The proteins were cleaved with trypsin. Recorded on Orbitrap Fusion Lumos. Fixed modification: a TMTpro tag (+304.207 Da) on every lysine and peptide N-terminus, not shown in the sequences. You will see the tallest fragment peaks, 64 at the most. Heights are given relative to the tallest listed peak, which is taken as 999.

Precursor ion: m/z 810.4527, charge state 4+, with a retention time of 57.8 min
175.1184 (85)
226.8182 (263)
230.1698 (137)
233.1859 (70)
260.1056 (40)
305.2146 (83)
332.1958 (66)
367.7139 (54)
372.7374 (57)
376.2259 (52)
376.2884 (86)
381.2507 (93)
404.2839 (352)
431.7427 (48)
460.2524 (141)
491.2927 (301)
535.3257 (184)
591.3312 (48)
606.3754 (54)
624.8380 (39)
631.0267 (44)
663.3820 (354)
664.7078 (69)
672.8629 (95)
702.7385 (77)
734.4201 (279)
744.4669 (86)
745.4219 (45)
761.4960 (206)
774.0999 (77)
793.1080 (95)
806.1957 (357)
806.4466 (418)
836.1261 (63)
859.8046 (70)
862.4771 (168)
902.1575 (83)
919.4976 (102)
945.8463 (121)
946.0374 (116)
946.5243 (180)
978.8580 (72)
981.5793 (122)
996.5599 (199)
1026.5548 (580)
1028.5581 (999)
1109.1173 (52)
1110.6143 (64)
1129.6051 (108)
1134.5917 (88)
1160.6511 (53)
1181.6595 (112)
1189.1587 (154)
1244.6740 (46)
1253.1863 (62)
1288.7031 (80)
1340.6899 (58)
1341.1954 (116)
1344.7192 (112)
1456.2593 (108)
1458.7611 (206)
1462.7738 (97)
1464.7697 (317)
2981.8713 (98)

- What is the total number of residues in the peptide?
  Number of residues: 21.

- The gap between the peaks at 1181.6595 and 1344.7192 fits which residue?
  Taking the difference yields 163.0597, in agreement with tyrosine (Y), residue mass 163.0633.

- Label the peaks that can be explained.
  {"y1 +R": 175.12, "y4 +PGK": 761.50, "y4^2+": 381.25, "y6 +GY": 981.58, "y6^2+": 491.29, "y7 +E": 1110.61, "y8 +A": 1181.66, "y8^2+": 591.33, "y9 +Y": 1344.72, "y9^2+": 672.86, "y11^2+ +NK": 946.04, "y11^3+": 631.03, "y12^2+ +T": 996.56, "y12^3+": 664.71, "y15^2+ +SQL": 1160.65, "y15^3+": 774.10, "y16^2+ +G": 1189.16, "y16^3+": 793.11, "y17^2+ +Q": 1253.19, "y18^2+ +A": 1288.70, "y19^3+ +Q": 902.16, "y20^3+ +M": 945.85, "b1 +V": 404.28, "b2 +M": 535.33, "b3 +Q": 663.38, "b4 +A": 734.42, "b5 +Q": 862.48, "b6 +G": 919.50, "b8 +SQ": 1134.59, "b11 +LTN": 1462.77, "b15^2+": 1129.61, "y4-17": 744.47, "y4-17^2+": 372.74, "y17-17^2+": 1244.67, "a1": 376.29, "p-17^4+": 806.20, "internal-MQ": 260.11, "tag ion": 305.21, "p-17^4+ iso1": 806.45}

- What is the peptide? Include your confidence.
  * VMQAQGSQLTNKYAEGYPGKR (confidence 99%)

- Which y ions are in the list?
  y1, y4, y6, y7, y8, y9, y11, y12, y15, y16, y17, y18, y19 and y20.

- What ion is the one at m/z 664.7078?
  The ion observed at m/z 664.7078 is y12^3+. It represents the last 12 residues (TNKYAEGYPGKR), charge 3+.

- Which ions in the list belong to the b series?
  b1, b2, b3, b4, b5, b6, b8, b11 and b15.